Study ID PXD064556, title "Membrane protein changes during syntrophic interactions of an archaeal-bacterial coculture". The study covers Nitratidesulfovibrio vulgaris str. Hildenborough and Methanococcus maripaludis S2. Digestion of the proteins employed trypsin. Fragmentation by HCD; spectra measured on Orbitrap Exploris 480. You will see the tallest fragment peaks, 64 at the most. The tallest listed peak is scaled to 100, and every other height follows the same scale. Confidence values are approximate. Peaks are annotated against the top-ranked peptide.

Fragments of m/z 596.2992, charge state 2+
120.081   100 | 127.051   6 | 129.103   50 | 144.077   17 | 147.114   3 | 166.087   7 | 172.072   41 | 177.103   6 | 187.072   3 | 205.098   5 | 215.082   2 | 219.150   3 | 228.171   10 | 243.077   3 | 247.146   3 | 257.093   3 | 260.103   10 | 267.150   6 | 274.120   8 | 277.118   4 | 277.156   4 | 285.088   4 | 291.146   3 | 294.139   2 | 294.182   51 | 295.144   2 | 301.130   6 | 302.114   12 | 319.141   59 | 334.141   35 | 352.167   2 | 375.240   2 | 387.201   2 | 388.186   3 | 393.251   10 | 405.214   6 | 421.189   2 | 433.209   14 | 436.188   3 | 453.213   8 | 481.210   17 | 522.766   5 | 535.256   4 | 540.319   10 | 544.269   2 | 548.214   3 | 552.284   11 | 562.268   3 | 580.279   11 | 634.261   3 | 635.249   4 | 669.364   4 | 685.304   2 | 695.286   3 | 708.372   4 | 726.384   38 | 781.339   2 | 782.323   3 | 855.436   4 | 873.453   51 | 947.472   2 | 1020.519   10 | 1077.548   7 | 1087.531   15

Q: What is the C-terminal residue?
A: The residue is phenylalanine (F).

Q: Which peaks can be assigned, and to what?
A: 166.087 is y1+, 294.182 is y2+, 393.251 is y3+, 540.319 is y4+, 669.364 is y5+, 726.384 is y6+, 873.453 is y7+, 1020.519 is y8+, 1077.548 is y9+, 172.072 is b2+, 319.141 is b3+, 277.156 is y2-NH3+, 375.240 is y3-H2O+, 708.372 is y6-H2O+, 855.436 is y7-H2O+, 301.130 is b3-H2O+, 302.114 is b3-NH3+, 634.261 is b6-H2O+, 635.249 is b6-NH3+, 781.339 is b7-H2O+, 782.323 is b7-NH3+, 144.077 is a2+, 291.146 is a3+, 177.103 is internal-GF-CO, 187.072 is internal-GE, 205.098 is internal-GF, 219.150 is internal-FV-CO, 228.171 is internal-VK, 247.146 is internal-FV, 267.150 is internal-FF-CO, 277.118 is internal-EF, 295.144 is internal-FF, 334.141 is internal-FGE, 352.167 is internal-GFF, 433.209 is internal-GEFV, 481.210 is internal-FFGE, 120.081 is F immonium

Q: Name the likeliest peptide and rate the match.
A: NGFFGEFVKF (confidence 99%)

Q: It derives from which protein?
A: Tungsten containing formylmethanofruran dehydrogenase subunit C-related protein (MMP0070, Q6M147, Methanococcus maripaludis), residues 303 to 312.

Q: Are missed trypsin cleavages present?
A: 1: after K9.

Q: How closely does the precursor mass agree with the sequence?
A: By calculation the m/z is 596.2953, which means an error of +6.5 ppm.